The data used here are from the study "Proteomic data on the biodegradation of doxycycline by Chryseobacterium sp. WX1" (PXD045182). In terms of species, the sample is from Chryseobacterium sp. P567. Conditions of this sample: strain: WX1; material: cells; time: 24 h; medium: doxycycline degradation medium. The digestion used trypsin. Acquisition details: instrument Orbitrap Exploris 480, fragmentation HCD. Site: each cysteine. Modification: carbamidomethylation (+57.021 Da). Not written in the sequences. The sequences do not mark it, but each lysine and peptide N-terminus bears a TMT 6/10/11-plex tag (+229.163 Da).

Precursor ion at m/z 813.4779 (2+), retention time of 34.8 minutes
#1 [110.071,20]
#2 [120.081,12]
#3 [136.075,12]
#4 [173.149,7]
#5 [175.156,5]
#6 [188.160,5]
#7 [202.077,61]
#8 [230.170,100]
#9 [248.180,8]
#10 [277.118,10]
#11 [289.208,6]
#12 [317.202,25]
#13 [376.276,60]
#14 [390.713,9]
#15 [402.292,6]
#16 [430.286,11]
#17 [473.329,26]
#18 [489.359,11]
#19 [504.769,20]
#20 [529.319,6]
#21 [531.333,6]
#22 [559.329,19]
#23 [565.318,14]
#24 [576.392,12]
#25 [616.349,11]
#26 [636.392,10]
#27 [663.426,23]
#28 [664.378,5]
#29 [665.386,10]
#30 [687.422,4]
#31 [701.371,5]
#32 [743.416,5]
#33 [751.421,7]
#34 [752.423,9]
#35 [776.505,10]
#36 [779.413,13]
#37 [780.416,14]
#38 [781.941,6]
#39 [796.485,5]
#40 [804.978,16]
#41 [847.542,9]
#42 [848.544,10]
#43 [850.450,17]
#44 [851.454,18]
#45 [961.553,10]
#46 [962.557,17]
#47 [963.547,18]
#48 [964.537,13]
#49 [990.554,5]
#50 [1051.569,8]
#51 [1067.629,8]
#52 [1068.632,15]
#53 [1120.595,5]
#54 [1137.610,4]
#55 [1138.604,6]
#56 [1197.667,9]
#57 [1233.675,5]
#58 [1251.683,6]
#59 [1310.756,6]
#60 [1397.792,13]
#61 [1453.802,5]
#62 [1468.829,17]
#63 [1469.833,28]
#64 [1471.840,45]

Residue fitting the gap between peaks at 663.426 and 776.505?
The gap amounts to 113.079; the matching residue is leucine or isoleucine (L/I) at residue mass 113.084.

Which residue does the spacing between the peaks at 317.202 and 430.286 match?
Observed difference: 113.084. Matching residue: leucine or isoleucine (L/I). Residue mass: 113.084.

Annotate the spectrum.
[(376.276, "y1 +K"), (489.359, "y2 +I"), (576.392, "y3 +S"), (663.426, "y4 +S"), (776.505, "y5 +I"), (847.542, "y6 +A"), (1067.629, "y8 +GY"), (317.202, "b1 +S"), (430.286, "b2 +L"), (559.329, "b3 +E"), (616.349, "b4 +G"), (779.413, "b5 +Y"), (850.450, "b6 +A"), (289.208, "a1"), (402.292, "a2"), (531.333, "a3"), (751.421, "a5"), (136.075, "Imm-Y"), (230.170, "tag ion"), (851.454, "b6 M+1")]

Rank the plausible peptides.
SLEGYAISSIK
How sure: 99%
Runners-up: nothing close

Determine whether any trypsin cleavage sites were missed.
None.

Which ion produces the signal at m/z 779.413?
That's b5 at m/z 779.413, in other words the first 5 residues (SLEGY), charge 1+.